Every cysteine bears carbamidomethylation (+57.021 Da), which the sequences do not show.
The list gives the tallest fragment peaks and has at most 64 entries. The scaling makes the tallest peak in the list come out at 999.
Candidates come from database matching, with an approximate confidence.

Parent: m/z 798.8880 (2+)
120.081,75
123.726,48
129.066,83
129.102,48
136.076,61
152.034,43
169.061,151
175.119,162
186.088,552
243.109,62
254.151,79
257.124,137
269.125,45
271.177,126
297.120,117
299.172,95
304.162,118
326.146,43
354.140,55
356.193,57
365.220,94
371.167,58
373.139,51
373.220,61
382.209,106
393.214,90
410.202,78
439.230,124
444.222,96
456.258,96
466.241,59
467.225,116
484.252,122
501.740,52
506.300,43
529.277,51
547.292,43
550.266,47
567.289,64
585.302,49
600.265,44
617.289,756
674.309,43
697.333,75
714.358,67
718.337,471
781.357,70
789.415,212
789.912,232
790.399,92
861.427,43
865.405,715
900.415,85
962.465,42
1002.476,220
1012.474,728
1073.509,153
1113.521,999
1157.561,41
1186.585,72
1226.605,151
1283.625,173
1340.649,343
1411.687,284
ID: GQAGGLTFFTPSEER (prob. 0.99)
Modified residues: none
Calculated mass: 1595.7580 Da
Error: +2.2 ppm
Explained intensity: 71%
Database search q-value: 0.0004
Order taken from the database: G1-Q2, P11-E13
Fragment ions:
* 1113.52 = y9
* 617.29 = y5
* 1012.47 = y8
* 865.41 = y7
* 186.09 = b2
* 718.34 = y6
* 1340.65 = y12
* 1411.69 = y13
* 1283.63 = y11
* 175.12 = y1
* 169.06 = b2-NH3
* 1226.61 = y10
* 257.12 = b3
* 484.25 = b6
* 304.16 = y2
* 297.12 = b4-NH3
* 467.23 = b6-NH3
* 456.26 = a6
* 299.17 = int(AGGL)
* 129.07 = int(AG)
* 120.08 = Imm-F
* 714.36 = b8-H2O
* 567.29 = b7-H2O
* 466.24 = b6-H2O
* 371.17 = b5
* 354.14 = b5-NH3
* 585.30 = b7
* 600.27 = y5-NH3
* 861.43 = b9-H2O
* 962.47 = b10-H2O

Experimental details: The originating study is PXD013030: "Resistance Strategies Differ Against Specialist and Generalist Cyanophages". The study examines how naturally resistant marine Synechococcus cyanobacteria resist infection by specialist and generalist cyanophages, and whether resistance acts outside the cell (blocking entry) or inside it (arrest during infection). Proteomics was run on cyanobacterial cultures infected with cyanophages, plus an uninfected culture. Proteolysis was carried out with trypsin. For these measurements the instrument was Q Exactive and fragmentation was done by HCD.